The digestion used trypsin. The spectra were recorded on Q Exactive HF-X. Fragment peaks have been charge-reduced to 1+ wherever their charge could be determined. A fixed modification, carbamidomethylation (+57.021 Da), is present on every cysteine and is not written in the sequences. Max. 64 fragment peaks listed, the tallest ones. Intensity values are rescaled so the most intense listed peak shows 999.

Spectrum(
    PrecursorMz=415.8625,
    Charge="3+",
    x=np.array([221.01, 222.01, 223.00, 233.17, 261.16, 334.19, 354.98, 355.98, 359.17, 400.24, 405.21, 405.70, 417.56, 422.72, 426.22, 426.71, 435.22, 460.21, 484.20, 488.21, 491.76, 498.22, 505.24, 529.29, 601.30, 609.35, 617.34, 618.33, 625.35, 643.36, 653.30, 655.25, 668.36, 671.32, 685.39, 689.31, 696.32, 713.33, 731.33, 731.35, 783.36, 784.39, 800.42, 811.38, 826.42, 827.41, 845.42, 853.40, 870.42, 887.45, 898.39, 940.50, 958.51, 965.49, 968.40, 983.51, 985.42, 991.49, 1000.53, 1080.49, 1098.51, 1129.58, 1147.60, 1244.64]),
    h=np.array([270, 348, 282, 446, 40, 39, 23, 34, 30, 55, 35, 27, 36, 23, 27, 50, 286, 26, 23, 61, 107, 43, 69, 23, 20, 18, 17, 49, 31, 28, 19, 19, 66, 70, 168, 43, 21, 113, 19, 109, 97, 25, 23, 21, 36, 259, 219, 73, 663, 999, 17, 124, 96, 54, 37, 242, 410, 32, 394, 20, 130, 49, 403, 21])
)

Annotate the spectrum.
- y3, 498.22
- y5, 783.36
- y6, 898.39
- y7, 985.42
- y8, 1098.51
- b2, 261.16
- y3-H3PO4, 400.24
- y4-H3PO4, 529.29
- y5-H3PO4, 685.39
- y6-H3PO4, 800.42
- y7-H3PO4, 887.45
- y7-NH3, 968.40
- y8-H3PO4, 1000.53
- y8-H2O, 1080.49
- b6-NH3, 731.33
- a2, 233.17
- internal SDR, 359.17
- internal SDRE, 488.21

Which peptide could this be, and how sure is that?
FISDRES(+79.97)RR
Match probability: 99%

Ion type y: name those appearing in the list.
y3, y5, y6, y7 and y8.

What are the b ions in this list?
b2.

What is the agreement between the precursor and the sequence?
The mass error is -0.5 ppm, as the calculated m/z is 415.8627.